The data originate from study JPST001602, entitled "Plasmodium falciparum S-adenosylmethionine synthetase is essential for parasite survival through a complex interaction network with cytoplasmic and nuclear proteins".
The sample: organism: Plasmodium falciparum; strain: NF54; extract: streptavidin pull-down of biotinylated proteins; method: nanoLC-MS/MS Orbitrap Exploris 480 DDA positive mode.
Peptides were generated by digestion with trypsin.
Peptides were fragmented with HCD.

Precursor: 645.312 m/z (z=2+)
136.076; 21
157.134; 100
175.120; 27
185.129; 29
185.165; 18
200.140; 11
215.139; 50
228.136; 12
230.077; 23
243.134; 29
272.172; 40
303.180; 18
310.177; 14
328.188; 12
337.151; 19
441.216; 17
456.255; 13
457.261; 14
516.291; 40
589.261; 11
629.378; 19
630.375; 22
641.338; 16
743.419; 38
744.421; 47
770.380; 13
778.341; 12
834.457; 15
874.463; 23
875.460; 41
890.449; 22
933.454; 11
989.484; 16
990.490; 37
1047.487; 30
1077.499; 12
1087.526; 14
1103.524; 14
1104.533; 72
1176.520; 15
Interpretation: IENYETVMYK
Match confidence: 99%
Mods: none
Molecular formula: C58H88N12O19S
Calculated monoisotopic mass: 1288.6009 Da
Bond coverage: 7 of 9
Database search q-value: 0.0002
Neutral mass: 1288.609 Da
Interpreted peaks:
136.076; 21 "imm. Y"
157.134; 100 "n/a"
175.120; 27 "n/a"
185.129; 29 "n/a"
185.165; 18 "n/a"
200.140; 11 "n/a"
215.139; 50 "a2"
228.136; 12 "n/a"
230.077; 23 "n/a"
243.134; 29 "b2"
272.172; 40 "n/a"
303.180; 18 "n/a"
310.177; 14 "y2"
328.188; 12 "n/a"
337.151; 19 "n/a"
441.216; 17 "y3"
456.255; 13 "n/a"
457.261; 14 "n/a"
516.291; 40 "n/a"
589.261; 11 "n/a"
629.378; 19 "n/a"
630.375; 22 "n/a"
641.338; 16 "y5"
743.419; 38 "n/a"
744.421; 47 "n/a"
770.380; 13 "y6"
778.341; 12 "n/a"
834.457; 15 "n/a"
874.463; 23 "n/a"
875.460; 41 "n/a"
890.449; 22 "n/a"
933.454; 11 "y7"
989.484; 16 "n/a"
990.490; 37 "n/a"
1047.487; 30 "y8"
1077.499; 12 "n/a"
1087.526; 14 "n/a"
1103.524; 14 "n/a"
1104.533; 72 "n/a"
1176.520; 15 "y9"
Looks chimeric with: ALNDMNINVQR [z=2] - y1 175.120, b2 185.129, y2 303.180, y4 516.291, y5 629.378, y6 743.419, y7 874.463, y8 989.484, y9 1103.524